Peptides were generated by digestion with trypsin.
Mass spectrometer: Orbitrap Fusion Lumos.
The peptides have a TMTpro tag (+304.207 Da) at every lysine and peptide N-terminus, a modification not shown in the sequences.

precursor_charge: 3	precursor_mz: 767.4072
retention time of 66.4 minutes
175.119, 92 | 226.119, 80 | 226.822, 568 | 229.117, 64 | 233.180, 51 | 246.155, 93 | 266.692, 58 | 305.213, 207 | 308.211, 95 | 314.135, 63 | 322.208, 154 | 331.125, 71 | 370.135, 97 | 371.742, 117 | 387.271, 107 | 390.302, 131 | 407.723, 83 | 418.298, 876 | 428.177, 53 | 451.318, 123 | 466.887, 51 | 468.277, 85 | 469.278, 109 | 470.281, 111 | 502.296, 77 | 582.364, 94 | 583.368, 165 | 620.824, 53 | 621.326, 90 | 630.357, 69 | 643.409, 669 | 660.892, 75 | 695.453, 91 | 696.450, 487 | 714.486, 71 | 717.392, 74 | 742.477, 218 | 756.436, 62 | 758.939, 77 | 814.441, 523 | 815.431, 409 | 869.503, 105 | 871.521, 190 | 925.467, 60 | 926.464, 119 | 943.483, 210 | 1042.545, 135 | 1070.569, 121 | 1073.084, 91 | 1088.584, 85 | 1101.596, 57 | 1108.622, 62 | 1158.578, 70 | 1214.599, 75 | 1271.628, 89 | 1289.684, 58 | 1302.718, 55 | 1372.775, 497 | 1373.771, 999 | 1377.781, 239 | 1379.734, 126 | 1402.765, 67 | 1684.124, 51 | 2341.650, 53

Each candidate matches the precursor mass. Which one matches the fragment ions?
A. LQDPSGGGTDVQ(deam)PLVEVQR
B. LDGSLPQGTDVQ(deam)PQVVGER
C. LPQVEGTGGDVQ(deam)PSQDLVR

Answer: C
Ion types: b and y; matched: 3 for A, 2 for B and 15 for C.

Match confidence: confident
Marked peaks: [(175.119, "y1"), (305.213, "cleaved tag"), (314.135, "internal-Q(deam)PS"), (331.125, "internal-SQD"), (387.271, "y3"), (390.302, "a1"), (407.723, "y7 2+"), (418.298, "b1"), (428.177, "internal-PSQD"), (502.296, "y4"), (630.357, "y5"), (643.409, "b3"), (714.486, "a4"), (717.392, "y6"), (742.477, "b4"), (814.441, "y7"), (871.521, "b5"), (925.467, "y8-H2O"), (926.464, "y8-NH3"), (943.483, "y8"), (1042.545, "y9"), (1214.599, "y11"), (1271.628, "y12")]